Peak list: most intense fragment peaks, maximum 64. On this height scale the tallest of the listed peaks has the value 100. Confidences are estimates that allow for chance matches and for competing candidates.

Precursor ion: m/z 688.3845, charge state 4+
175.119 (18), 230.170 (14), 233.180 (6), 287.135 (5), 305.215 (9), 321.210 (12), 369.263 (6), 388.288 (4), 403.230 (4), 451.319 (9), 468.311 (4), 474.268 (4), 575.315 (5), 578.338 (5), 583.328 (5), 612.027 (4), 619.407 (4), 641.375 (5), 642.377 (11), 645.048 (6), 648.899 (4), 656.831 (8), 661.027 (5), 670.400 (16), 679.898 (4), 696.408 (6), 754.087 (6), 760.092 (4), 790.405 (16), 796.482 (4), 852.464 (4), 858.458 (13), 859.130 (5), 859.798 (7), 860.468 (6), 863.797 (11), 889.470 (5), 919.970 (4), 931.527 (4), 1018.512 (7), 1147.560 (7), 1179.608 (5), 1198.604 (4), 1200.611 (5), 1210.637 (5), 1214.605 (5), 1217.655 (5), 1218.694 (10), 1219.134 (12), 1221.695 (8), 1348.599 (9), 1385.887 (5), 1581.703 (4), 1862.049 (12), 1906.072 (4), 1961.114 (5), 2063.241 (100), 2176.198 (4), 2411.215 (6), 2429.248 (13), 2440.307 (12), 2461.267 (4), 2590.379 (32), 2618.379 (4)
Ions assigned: 175.12 -> y1; 403.23 -> y3; 474.27 -> y4; 575.32 -> y5; 790.41 -> y7; 889.47 -> y8; 1018.51 -> y9; 1147.56 -> y10; 1581.70 -> y13; 369.26 -> b1^2; 1385.89 -> b4; 578.34 -> b6^3; 1862.05 -> b7; 931.53 -> b7^2; 1961.11 -> b8; 2176.20 -> b10; 287.14 -> y2-NH3; 1348.60 -> y11-NH3; 305.22 -> whole tag
Best match: (+304.21)-K(+304.21)K(+304.21)SEW(+31.99)EEVTNTAVER (0.90)
Matched intensity: 24%; Protein: Titin (Ttn, A2ASS6); Protein positions: 17331-17345; Species: Mus musculus; Neutral mass: 2749.509 Da; Order not fixed by the main ion series: S3-E4, T9-N10, V13-E14

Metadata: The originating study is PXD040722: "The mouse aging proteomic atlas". Source species: Mus musculus. Conditions of this sample: strain: C57BL/6J; genotype: wild type; mixed in run: ages 6, 15, 24 and 30 months. Digestion: trypsin. The mass spectrometer was Orbitrap Fusion Lumos.